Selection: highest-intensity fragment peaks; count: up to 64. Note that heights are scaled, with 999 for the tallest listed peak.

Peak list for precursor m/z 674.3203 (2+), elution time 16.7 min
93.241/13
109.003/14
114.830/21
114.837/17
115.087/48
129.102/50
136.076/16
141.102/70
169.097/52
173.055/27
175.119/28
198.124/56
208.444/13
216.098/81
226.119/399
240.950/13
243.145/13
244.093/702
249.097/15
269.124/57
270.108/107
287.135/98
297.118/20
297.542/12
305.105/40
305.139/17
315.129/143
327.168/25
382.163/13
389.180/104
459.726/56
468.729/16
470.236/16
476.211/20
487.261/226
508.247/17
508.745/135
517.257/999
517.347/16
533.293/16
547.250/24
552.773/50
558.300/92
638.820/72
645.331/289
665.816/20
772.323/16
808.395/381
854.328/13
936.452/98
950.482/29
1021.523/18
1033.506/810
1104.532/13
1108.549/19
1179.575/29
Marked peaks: 136.08 immonium Y, 141.10 int(AP-CO), 169.10 int(AP), 173.06 b(2), 175.12 y(1), 198.12 int(PQ-CO), 216.10 a(3), 226.12 int(PQ), 244.09 b(3), 287.14 a(4), 297.12 b(4)-H2O, 315.13 b(4), 389.18 int(PQY), 459.73 y(8)-H2O++, 468.73 y(8)++, 470.24 y(4)-NH3, 476.21 int(PQYS), 487.26 y(4), 508.25 y(9)-H2O++, 508.75 y(9)-NH3++, 517.26 y(9)++, 547.25 int(PQYSA), 552.77 y(10)++, 558.30 y(5), 645.33 y(6), 772.32 b(8)-H2O, 808.40 y(7), 936.45 y(8), 1033.51 y(9)
Shortlist:
1) GDAAPQYSAPQSR: 0.99
Modifications: none
Calculated mass: 1346.6215 Da
Precursor mass error: +3.4 ppm
Explained intensity: 87%
Cleavages seen: 9 of 12
From protein: Collagen IV NC1 domain-containing protein (PSYICH_LOCUS9527, A0A9P0D3D8)
Location: 1524-1536

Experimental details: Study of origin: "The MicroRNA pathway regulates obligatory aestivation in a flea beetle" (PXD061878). Species of origin: Psylliodes chrysocephalus. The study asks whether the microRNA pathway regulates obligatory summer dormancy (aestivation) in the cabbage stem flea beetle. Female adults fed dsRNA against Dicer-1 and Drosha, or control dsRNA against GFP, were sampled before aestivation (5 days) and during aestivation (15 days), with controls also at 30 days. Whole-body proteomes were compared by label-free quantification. Sample details: material: whole body, adult females (pool of 4). The protein sample was treated with trypsin for digestion. Run on Q Exactive, fragmented with HCD.